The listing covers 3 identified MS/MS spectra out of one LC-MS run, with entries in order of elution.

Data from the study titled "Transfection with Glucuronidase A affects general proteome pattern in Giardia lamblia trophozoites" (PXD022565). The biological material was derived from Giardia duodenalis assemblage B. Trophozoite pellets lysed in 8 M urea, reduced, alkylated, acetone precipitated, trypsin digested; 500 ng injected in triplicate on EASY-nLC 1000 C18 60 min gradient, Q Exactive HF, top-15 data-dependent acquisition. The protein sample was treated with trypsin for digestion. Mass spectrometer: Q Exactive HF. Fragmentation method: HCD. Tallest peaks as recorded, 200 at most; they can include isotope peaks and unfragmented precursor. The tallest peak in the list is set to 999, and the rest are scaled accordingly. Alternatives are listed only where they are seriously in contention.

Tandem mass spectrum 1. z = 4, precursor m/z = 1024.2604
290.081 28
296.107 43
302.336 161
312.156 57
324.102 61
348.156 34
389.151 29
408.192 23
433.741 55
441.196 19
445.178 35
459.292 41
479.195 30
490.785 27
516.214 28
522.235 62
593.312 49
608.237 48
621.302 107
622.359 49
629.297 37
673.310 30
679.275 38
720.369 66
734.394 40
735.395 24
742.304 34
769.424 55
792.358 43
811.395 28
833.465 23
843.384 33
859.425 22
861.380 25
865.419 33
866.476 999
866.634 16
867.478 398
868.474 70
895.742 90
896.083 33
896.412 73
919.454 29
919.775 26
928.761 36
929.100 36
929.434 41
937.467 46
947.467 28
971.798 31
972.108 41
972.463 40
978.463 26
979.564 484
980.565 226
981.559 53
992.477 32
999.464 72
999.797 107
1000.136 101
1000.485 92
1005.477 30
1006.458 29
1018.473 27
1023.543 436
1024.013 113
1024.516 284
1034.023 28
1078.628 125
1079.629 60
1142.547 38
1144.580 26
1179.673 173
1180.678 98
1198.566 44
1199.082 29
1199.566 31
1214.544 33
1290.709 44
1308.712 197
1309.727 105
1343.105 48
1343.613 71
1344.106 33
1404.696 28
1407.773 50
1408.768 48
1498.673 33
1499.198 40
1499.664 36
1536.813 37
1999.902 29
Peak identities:
459.292,y4
622.359,y5
769.424,y6
866.476,y7
433.741,y7++
979.564,y8
1078.628,y9
1179.673,y10
1308.712,y11
1407.773,y12
1536.813,y13
859.425,y22+++
348.156,b3
479.195,b4
608.237,b5
679.275,b6
792.358,b7
992.477,b9
1198.566,b22++
1343.105,b24++
895.742,b24+++
928.761,b25+++
971.798,b26+++
1005.477,b27+++
1290.709,y11-H2O
861.380,b8-H2O
1498.673,b27-H2O++
1499.198,b27-NH3++
290.081,internal-C(+57.02)E
389.151,internal-C(+57.02)EV
408.192,internal-PFY
445.178,internal-PSME
516.214,internal-PSMEA
522.235,internal-PFYN
621.302,internal-PFYNV
629.297,internal-PSMEAI
720.369,internal-PFYNVV
867.478,y7 isotope
868.474,y7 2nd isotope
896.083,b24+++ isotope
896.412,b24+++ 2nd isotope
929.100,b25+++ isotope
929.434,b25+++ 2nd isotope
980.565,y8 isotope
1079.629,y9 isotope
1180.678,y10 isotope
1309.727,y11 isotope
1343.613,b24++ isotope
1344.106,b24++ 2nd isotope
1408.768,y12 isotope
Interpretation: YPSMEAISIGPTIRNPHSDSELC(+57.02)EVETVLPFYNVVK selected as M+2 (confident)
Modifications: carbamidomethylation on C23
Elemental formula: C182H283N45O58S2
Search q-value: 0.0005

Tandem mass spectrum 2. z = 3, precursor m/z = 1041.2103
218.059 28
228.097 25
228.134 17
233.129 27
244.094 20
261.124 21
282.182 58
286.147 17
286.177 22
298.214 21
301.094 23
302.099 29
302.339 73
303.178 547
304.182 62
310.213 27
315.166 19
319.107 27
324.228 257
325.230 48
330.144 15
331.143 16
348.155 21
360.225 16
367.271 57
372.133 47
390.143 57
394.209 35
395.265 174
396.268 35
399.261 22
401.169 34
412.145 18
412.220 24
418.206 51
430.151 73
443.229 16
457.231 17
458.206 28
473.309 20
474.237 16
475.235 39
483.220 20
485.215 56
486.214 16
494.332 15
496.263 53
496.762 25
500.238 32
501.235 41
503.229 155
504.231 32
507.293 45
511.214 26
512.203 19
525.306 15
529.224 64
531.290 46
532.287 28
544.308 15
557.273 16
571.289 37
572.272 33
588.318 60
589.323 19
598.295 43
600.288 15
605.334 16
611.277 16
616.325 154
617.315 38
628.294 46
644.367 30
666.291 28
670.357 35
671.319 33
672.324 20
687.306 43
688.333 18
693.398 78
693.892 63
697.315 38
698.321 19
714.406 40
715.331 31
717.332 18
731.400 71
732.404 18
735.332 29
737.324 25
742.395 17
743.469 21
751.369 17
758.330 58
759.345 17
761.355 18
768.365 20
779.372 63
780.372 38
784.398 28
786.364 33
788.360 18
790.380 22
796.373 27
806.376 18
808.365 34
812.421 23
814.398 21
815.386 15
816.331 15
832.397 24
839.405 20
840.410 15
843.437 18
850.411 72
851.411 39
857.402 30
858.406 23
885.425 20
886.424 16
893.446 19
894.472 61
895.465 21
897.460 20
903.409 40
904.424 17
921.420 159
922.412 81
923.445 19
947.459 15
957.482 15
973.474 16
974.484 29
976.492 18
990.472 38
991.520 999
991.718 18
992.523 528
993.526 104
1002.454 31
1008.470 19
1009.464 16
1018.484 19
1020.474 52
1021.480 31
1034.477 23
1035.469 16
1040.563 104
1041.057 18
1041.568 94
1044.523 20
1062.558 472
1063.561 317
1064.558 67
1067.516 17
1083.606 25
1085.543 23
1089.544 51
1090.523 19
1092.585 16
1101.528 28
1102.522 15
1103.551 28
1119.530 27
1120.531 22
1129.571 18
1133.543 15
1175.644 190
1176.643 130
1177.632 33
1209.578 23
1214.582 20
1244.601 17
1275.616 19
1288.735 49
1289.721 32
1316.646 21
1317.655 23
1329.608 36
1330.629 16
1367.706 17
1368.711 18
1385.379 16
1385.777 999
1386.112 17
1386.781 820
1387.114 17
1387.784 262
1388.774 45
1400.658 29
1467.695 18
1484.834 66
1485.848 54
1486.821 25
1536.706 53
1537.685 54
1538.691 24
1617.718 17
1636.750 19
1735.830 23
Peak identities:
303.178,y2
418.206,y3
531.290,y4
644.367,y5
731.400,y6
894.472,y7
991.520,y8
496.263,y8++
1062.558,y9
1175.644,y10
588.318,y10++
1288.735,y11
1385.777,y12
693.398,y12++
1484.834,y13
218.059,b2
319.107,b3
390.143,b4
503.229,b5
779.372,b7
850.411,b8
1008.470,b10
1536.706,b15
286.147,y2-NH3
974.484,y8-NH3
301.094,b3-H2O
372.133,b4-H2O
485.215,b5-H2O
598.295,b6-H2O
761.355,b7-H2O
832.397,b8-H2O
990.472,b10-H2O
1089.544,b11-H2O
475.235,a5
228.134,internal-VQ
233.129,internal-PY-CO
244.094,internal-QD
261.124,internal-PY
282.182,internal-LAP
286.177,internal-TAL
298.214,internal-ALI
302.099,internal-DAD
310.213,internal-VPL
315.166,internal-SVQ
324.228,internal-PLL
330.144,internal-PYS-H2O
348.155,internal-PYS
395.265,internal-PLLA
399.261,internal-TALI
401.169,internal-DADV
304.182,y2 isotope
325.230,internal-PLL isotope
396.268,internal-PLLA isotope
486.214,b5-H2O isotope
496.762,y8++ isotope
504.231,b5 isotope
732.404,y6 isotope
780.372,b7 isotope
851.411,b8 isotope
992.523,y8 isotope
993.526,y8 2nd isotope
1009.464,b10 isotope
1063.561,y9 isotope
1064.558,y9 2nd isotope
1176.643,y10 isotope
1386.781,y12 isotope
1387.784,y12 2nd isotope
1485.848,y13 isotope
Interpretation: GC(+57.02)TALIYAASVQDADVVPLLAPYSIIDQR selected as M+2 (fairly confident)
Modifications: carbamidomethylation on C2
Elemental formula: C139H223N35O44S
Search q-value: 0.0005

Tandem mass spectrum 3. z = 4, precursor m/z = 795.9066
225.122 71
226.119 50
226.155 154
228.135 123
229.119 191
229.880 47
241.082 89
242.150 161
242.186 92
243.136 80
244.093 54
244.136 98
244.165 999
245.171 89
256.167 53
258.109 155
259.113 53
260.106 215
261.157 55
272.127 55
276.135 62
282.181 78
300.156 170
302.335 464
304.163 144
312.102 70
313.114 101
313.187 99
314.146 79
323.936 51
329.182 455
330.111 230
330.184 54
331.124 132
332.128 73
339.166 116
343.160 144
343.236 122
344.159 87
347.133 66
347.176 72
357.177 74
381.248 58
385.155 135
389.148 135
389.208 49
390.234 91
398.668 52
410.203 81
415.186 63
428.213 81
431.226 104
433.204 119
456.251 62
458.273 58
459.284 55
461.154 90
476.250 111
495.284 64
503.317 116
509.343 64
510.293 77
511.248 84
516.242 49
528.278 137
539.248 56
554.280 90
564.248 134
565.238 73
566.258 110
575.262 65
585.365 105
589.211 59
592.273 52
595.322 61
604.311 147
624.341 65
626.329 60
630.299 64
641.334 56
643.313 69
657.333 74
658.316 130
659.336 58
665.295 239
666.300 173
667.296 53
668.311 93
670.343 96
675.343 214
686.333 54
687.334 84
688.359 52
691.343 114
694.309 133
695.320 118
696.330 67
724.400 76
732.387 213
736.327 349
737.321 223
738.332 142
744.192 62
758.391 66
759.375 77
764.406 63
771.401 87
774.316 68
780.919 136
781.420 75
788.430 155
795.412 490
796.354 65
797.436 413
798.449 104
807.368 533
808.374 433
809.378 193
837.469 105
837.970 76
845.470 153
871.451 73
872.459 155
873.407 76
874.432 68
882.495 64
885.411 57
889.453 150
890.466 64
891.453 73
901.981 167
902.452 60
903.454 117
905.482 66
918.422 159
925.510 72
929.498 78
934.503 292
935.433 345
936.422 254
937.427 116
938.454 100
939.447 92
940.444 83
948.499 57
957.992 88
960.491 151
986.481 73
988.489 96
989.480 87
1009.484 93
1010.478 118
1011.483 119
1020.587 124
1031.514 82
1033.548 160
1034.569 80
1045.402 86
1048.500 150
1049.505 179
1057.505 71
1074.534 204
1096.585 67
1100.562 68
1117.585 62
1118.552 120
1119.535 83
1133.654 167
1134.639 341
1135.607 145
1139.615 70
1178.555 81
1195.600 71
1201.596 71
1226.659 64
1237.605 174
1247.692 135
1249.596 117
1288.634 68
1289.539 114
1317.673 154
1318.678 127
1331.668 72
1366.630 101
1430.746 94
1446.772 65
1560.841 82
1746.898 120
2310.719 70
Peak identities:
244.165,y2
343.236,y3
585.365,y5
934.503,y8
1033.548,y9
1247.692,y11
624.341,y11++
1446.772,y13
1560.841,y14
780.919,y14++
837.469,y15++
901.981,y16++
1288.634,y23++
329.182,b3
476.250,b4
604.311,b5
675.343,b6
788.430,b7
903.454,b8
1118.552,b10
1249.596,b11
226.155,y2-H2O
1117.585,y10-NH3
657.333,b6-H2O
658.316,b6-NH3
771.401,b7-NH3
300.156,internal-ALD
313.114,internal-DSQ-H2O
313.187,internal-QAL
314.146,internal-NAQ
331.124,internal-DSQ
339.166,internal-EIN-H2O
357.177,internal-EIN
389.148,internal-MQE
428.213,internal-QALD
554.280,internal-PDIEV
245.171,y2 isotope
330.184,b3 isotope
781.420,y14++ isotope
837.970,y15++ isotope
Interpretation: TNLFQALDSQMQEINAQLTVHPDIEVPK selected as M+1 (confident)
Modifications: none
Elemental formula: C139H223N37O46S
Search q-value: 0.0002